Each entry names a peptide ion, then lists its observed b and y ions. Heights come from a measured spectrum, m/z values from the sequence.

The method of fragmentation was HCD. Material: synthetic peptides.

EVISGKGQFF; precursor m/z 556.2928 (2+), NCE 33
166.086	51	y1+
229.118	61	b2+
313.155	24	y2+
342.202	3	b3+
441.213	10	y3+
498.235	3	y4+
626.330	13	y5+
671.372	3	b7+
683.351	38	y6+
770.383	100	y7+
799.431	7	b8+
883.467	48	y8+
946.499	2	b9+

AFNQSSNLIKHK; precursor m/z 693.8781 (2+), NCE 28
147.113	18	y1+
219.113	28	b2+
284.172	67	y2+
333.156	22	b3+
412.267	46	y3+
461.214	10	b4+
525.351	20	y4+
527.804	10	y9++
548.246	10	b5+
584.825	100	y10++
620.825	12	b11++
638.435	9	y5+
658.359	30	y11++
749.321	4	b7+
752.478	13	y6+
839.510	35	y7+
862.405	16	b8+
926.542	69	y8+
975.489	16	b9+
1054.600	23	y9+
1103.584	5	b10+
1168.643	23	y10+

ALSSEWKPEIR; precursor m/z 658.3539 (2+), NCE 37
175.119	22	y1+
185.128	33	b2+
272.160	9	b3+
288.203	57	y2+
321.700	2	y5++
414.740	4	y6++
417.246	2	y3+
479.261	2	y7++
488.235	2	b5+
514.298	100	y4+
522.777	6	y8++
566.293	13	y9++
622.835	3	y10++
642.393	39	y5+
674.314	2	b6+
828.473	49	y6+
957.515	17	y7+
1044.547	20	y8+
1131.579	42	y9+

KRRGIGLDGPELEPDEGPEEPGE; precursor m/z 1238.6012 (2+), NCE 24
285.203	1	b2+
302.135	3	y3+
441.304	1	b3+
657.273	2	y6+
714.294	8	y7+
817.436	16	b15++
843.337	24	y8+
881.958	9	b16++
896.542	100	b8+
1023.516	16	b19++
1055.416	13	y10+
1088.037	32	b20++
1165.075	3	b22++
1174.554	7	y22++
1297.543	1	y12+
1421.786	4	b13+
1580.660	4	y15+
1633.866	2	b15+

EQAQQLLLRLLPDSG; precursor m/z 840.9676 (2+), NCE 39
163.071	13	y2+
258.108	42	b2+
278.098	14	y3+
329.146	13	b3+
375.151	100	y4+
457.204	6	b4+
488.235	10	y5+
540.812	4	b9++
585.263	4	b5+
698.347	6	b6+
757.420	27	y7+
811.431	4	b7+
870.504	28	y8+
924.515	1	b8+
983.588	39	y9+
1080.616	35	b9+
1096.672	37	y10+
1193.700	22	b10+
1224.731	27	y11+
1306.784	23	b11+
1352.790	13	y12+
1423.827	23	y13+

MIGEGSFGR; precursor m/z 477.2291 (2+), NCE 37
175.119	10	y1+
232.140	4	y2+
245.132	7	b2+
302.153	3	b3+
379.209	4	y3+
466.241	4	y4+
523.262	34	y5+
652.305	8	y6+
709.326	100	y7+
822.410	12	y8+

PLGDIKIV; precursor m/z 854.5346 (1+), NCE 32
211.144	12	b2+
231.170	2	y2+
268.166	8	b3+
359.265	16	y3+
383.193	100	b4+
472.349	6	y4+
496.277	57	b5+
624.372	49	b6+
644.398	3	y6+
737.456	40	b7+
757.482	2	y7+

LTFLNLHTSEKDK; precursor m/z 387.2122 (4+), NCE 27
147.113	9	y1+
215.139	12	b2+
262.140	9	y2+
354.182	2	y6++
390.235	5	y3+
395.547	1	y10+++
422.712	19	y7++
444.570	5	y11+++
479.254	12	y8++
536.275	53	y9++
592.817	100	y10++
606.309	8	y5+
666.351	18	y11++
707.357	19	y6+
844.416	14	y7+
957.500	4	y8+
1071.543	2	y9+

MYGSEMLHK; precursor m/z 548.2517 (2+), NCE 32
147.113	6	y1+
284.172	31	y2+
295.111	15	b2+
352.133	5	b3+
372.689	1	y6++
397.256	8	y3+
401.200	4	y7++
482.731	15	y8++
528.296	8	y4+
657.339	5	y5+
744.371	11	y6+
801.392	100	y7+
964.456	38	y8+

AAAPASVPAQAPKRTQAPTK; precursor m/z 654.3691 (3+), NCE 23
143.081	20	b2+
214.119	24	b3+
311.171	4	b4+
382.208	8	b5+
568.309	4	b7+
697.399	100	y13++
746.933	12	y14++
790.449	36	y15++
825.968	24	y16++
874.494	96	y17++
910.013	8	y18++

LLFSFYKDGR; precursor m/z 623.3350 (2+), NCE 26
175.119	7	y1+
227.175	41	b2+
232.140	58	y2+
374.244	8	b3+
393.201	9	y6++
436.717	17	y7++
475.262	10	y4+
510.251	100	y8++
566.793	33	y9++
638.326	27	y5+
785.394	26	y6+
872.426	50	y7+
1014.529	32	b8+
1019.495	74	y8+

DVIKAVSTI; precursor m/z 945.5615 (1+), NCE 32
215.103	35	b2+
233.150	1	y2+
320.182	2	y3+
328.187	30	b3+
456.282	17	b4+
527.319	100	b5+
618.382	25	y6+
626.387	54	b6+
713.419	11	b7+
731.466	7	y7+
814.467	7	b8+